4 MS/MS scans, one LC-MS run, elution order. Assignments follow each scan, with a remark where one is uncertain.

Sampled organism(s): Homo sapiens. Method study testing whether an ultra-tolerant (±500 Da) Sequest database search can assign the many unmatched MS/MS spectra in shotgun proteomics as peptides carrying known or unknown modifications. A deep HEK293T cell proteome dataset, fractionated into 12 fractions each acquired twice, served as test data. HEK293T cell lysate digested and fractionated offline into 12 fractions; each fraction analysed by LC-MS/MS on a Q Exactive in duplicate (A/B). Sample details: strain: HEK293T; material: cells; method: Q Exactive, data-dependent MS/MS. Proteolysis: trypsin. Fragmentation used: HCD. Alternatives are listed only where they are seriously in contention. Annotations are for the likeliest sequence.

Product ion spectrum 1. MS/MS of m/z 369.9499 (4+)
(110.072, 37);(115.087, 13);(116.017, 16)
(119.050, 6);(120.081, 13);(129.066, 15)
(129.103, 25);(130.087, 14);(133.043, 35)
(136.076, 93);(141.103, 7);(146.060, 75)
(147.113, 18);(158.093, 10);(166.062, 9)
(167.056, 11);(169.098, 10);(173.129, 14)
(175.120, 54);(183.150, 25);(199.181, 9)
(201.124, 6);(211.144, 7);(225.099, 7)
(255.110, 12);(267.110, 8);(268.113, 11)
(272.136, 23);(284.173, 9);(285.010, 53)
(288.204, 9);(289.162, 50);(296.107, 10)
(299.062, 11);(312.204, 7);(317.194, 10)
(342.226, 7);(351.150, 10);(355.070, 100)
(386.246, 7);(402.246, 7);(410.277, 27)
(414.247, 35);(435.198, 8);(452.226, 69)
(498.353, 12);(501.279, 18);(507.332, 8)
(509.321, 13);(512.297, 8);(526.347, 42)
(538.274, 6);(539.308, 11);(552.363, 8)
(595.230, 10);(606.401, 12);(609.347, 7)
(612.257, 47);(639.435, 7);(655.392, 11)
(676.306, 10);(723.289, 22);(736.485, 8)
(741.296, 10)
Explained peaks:
* 175.120 = y1
* 289.162 = y2
* 452.226 = y3
* 612.257 = y4
* 741.296 = y5
* 342.226 = b3
* 526.347 = b5
* 312.204 = b6^2
* 736.485 = b7
* 158.093 = y1-NH3
* 272.136 = y2-NH3
* 435.198 = y3-NH3
* 595.230 = y4-NH3
* 723.289 = y5-H2O
* 509.321 = b5-NH3
* 498.353 = a5
* 133.043 = C(cam) immonium
* 136.076 = Y immonium
Assignment: KRGLAPIEC[+57.0215]YNR
Assignment confidence: very strong
Next best: none found
Modified residues: carbamidomethylation on C9 | Calculated mass: 1475.7667 Da | Share of listed intensity explained: 41% | Taxon: Homo sapiens
Likely interfering peptide: KPALPVSPAAR (3+), giving y3 317.194, b4 410.277, y4 414.247, y5 501.279, b5 507.332, b6 606.401

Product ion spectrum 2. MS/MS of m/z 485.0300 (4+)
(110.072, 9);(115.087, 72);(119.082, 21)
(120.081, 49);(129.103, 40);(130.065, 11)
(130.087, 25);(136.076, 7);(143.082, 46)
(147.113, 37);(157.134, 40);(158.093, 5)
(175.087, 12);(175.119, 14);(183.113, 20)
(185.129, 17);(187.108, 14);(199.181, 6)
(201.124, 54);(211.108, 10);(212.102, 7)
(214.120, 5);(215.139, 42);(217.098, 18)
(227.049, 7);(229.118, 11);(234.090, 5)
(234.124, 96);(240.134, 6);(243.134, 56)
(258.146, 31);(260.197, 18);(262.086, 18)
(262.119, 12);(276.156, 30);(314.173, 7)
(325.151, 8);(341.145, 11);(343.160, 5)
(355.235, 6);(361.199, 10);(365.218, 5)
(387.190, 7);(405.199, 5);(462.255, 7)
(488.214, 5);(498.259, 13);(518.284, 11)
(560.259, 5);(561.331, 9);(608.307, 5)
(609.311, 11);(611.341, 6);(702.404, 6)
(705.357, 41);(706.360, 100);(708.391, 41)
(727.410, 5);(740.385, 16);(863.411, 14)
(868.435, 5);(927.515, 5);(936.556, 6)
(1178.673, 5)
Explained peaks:
* 147.113 = y1
* 276.156 = y2
* 405.199 = y3
* 518.284 = y4
* 702.404 = y6
* 927.515 = y8
* 727.410 = y13^2
* 143.082 = b2
* 129.103 = y1-H2O
* 130.087 = y1-NH3
* 258.146 = y2-H2O
* 387.190 = y3-H2O
* 115.087 = a2
* 314.173 = int. AIE
* 325.151 = int. EVN-H2O
* 343.160 = int. EVN
Assignment: AAIEVNAGRKPQAILEEK
Assignment confidence: strong
Next best: none found
Modified residues: none | Calculated mass: 1936.0742 Da | Share of listed intensity explained: 27% | Taxon: Homo sapiens

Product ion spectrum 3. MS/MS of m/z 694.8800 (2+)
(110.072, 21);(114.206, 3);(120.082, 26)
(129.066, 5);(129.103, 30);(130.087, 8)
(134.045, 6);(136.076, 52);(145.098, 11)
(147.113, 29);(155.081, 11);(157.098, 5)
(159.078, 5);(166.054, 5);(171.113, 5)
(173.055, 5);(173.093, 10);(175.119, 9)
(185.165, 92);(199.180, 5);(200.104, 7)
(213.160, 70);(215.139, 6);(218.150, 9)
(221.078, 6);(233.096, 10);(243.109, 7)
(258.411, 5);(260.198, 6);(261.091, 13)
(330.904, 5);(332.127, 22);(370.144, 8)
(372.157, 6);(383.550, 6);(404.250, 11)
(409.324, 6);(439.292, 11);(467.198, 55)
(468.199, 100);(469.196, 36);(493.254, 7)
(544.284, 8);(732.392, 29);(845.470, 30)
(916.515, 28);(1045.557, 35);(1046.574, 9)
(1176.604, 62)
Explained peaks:
* 147.113 = y1
* 218.150 = y2
* 404.250 = y4
* 732.392 = y7
* 845.470 = y8
* 916.515 = y9
* 1045.557 = y10
* 1176.604 = y11
* 213.160 = b2
* 544.284 = b5
* 129.103 = y1-H2O
* 130.087 = y1-NH3
* 185.165 = a2
* 159.078 = int. AS
* 171.113 = int. VA
* 200.104 = int. QA
* 233.096 = int. ME-CO
* 261.091 = int. ME
* 332.127 = int. MEA
Assignment: IVMEAIQ[+0.9840]QASVAK
Assignment confidence: weak
Next best: IVMEAIQQ[+0.9840]ASVAK (very weak)
Too few site-determining ions to place the modification firmly.
Taxon: Homo sapiens

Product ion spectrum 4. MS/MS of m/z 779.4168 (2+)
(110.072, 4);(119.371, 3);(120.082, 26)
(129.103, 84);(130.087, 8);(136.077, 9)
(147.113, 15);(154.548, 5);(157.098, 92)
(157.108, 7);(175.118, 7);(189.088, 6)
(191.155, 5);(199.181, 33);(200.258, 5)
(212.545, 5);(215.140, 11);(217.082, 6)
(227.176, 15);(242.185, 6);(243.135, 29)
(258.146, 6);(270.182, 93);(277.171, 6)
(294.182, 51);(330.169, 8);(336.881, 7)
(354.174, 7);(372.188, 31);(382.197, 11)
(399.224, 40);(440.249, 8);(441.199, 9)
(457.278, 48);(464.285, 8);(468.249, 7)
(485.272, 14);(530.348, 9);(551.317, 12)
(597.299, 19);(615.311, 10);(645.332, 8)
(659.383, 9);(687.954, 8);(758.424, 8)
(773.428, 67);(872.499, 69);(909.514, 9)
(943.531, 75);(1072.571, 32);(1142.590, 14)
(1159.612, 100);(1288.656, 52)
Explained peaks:
* 147.113 = y1
* 530.348 = y4
* 659.383 = y5
* 773.428 = y6
* 872.499 = y7
* 943.531 = y8
* 1072.571 = y9
* 1159.612 = y10
* 1288.656 = y11
* 157.098 = b1
* 270.182 = b2
* 399.224 = b3
* 130.087 = y1-NH3
* 1142.590 = y10-NH3
* 468.249 = b4-H2O
* 597.299 = b5-H2O
* 129.103 = a1
* 242.185 = a2
* 189.088 = int. ES-CO
* 215.140 = int. LE-CO
* 217.082 = int. ES
* 243.135 = int. LE
* 330.169 = int. LES
Assignment: [+43.0058]-LLESEAVNENLRK
Assignment confidence: very strong
Next best: none found
Modified residues: carbamylation on the N-terminus | Calculated mass: 1556.8158 Da | Share of listed intensity explained: 69% | Taxon: Homo sapiens